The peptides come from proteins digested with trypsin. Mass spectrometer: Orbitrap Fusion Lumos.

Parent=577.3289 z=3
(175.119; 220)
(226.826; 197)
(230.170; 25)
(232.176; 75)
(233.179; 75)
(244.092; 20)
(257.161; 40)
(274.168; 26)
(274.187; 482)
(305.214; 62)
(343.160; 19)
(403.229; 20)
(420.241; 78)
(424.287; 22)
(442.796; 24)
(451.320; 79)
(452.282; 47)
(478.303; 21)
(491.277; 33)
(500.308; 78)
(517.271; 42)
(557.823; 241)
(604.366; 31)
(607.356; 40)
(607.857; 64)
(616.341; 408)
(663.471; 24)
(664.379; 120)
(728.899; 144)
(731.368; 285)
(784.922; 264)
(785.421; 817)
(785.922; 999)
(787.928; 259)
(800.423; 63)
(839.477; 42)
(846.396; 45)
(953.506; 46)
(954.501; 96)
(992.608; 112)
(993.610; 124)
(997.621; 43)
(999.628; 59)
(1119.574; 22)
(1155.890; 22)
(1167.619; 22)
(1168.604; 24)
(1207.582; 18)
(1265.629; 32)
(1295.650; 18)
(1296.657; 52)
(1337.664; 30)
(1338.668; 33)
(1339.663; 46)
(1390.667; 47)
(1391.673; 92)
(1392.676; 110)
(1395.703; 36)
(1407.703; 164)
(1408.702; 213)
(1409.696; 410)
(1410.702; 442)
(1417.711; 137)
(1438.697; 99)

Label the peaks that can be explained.
175.12 y1, 257.16 y2-NH3, 274.19 y2, 305.21 tag ion, 343.16 int VNE, 403.23 y3, 424.29 a1, 442.80 b2++, 452.28 b1, 500.31 b3++, 517.27 y4, 557.82 b4++, 607.36 b5++, 616.34 y5, 664.38 b6++, 728.90 b7++, 731.37 y6, 846.40 y7

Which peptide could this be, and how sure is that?
[+304.2071]-FK[+304.2071]DDVNEVR
Probability correct: 99%

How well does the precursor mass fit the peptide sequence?
Error in ppm: -0.4 (calculated m/z 577.3291).

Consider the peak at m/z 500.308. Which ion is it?
Assignment for m/z 500.308: b3++, i.e. the first 3 residues (FKD), charge 2+.

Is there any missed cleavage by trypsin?
1; cleavage was missed after K2.

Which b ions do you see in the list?
b1, b2, b3, b4, b5, b6 and b7.